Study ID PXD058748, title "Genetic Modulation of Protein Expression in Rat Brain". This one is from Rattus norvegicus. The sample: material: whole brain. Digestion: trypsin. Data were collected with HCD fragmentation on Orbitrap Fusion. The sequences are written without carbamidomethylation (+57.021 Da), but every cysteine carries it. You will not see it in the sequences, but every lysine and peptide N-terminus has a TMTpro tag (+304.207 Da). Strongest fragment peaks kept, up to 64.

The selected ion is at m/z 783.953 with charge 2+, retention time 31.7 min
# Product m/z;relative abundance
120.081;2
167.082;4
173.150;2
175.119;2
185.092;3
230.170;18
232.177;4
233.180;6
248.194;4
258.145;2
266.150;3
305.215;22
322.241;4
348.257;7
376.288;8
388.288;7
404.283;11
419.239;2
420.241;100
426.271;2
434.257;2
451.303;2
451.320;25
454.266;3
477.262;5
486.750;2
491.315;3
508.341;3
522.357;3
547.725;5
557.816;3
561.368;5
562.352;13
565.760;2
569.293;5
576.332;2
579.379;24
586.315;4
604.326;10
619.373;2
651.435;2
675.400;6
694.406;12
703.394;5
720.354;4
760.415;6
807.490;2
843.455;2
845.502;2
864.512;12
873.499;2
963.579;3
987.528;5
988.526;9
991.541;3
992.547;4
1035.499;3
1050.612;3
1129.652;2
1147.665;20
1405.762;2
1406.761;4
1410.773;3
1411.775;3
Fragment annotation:
- b1, 420.241
- y1, 451.320
- y2, 579.379
- tag ion, 305.215
- y8, 1147.665
- y2-NH3, 562.352
- y5, 864.512
- y3, 694.406
- b3, 604.326
- b7, 988.526
- a4, 675.400
- b5, 760.415
- y2-H2O, 561.368
- internal-PSVGLD, 569.293
- b4, 703.394
- b3-H2O, 586.315
- internal-PS-H2O, 167.082
- y6, 963.579
- y7, 1050.612
- internal-PS, 185.092
- internal-PSVGL, 454.266
- b6, 873.499
- y8-H2O, 1129.652
- a6, 845.502
- a3, 576.332
- y4, 807.490
Rank 1: DPSVGLDQK (prob. 0.99)
Formula: C56[13C]14H117N13[15N]4O22; Monoisotopic mass: 1565.8910 Da; Backbone bonds with an ion: 8 of 8; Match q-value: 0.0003; Residues whose order the peaks leave open: none